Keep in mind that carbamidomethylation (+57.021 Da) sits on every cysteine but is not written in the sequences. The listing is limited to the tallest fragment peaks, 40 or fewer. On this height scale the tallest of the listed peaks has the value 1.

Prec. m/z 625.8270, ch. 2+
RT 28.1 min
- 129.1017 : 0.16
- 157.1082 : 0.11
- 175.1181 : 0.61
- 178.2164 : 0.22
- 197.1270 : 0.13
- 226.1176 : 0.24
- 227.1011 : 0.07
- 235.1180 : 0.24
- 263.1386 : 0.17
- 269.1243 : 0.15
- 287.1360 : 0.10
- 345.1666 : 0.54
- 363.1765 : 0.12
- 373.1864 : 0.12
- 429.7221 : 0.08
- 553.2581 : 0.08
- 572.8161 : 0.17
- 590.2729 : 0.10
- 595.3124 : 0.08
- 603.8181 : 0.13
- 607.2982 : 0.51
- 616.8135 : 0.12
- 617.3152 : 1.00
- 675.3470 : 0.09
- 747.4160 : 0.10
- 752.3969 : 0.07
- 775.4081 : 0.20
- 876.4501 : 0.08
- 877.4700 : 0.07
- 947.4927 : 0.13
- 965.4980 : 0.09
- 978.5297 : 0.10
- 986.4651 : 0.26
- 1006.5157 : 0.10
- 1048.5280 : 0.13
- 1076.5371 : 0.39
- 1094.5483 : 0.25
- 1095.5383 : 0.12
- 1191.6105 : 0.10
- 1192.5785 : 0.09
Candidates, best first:
- RENVYLTAER | almost certain, 99%
Mods: none; Elemental formula: C53H87N17O18; Precursor error: -1.6 ppm; Intensity explained: 48%; Cleavages seen: 7 of 9; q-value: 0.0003; Source protein: Retinol dehydrogenase 10 (RDH10, Q8IZV5); Residues: 122-131; Order not shown by the fragments: N3-V4, Y5-L6
Explained peaks: 175.1181 (y1), 752.3969 (y6), 965.4980 (y8), 1094.5483 (y9), 775.4081 (b6), 876.4501 (b7), 947.4927 (b8), 1076.5371 (b9), 157.1082 (y1-H2O), 287.1360 (y2-NH3), 269.1243 (b2-NH3), 429.7221 (b7-H2O++), 747.4160 (a6), 616.8135 (prec-H2O++), 617.3152 (prec-NH3++), 263.1386 (int VY)

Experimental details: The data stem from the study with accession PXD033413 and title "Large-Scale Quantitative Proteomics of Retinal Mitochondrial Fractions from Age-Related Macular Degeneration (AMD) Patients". Species sampled: Homo sapiens. Sample conditions: material: retinal pigment epithelium, organelle-enriched fraction; clinical group: no AMD (Minnesota Grading System stage 1). Enzymatic digestion was performed using trypsin. Analysis was carried out on Orbitrap Fusion Lumos.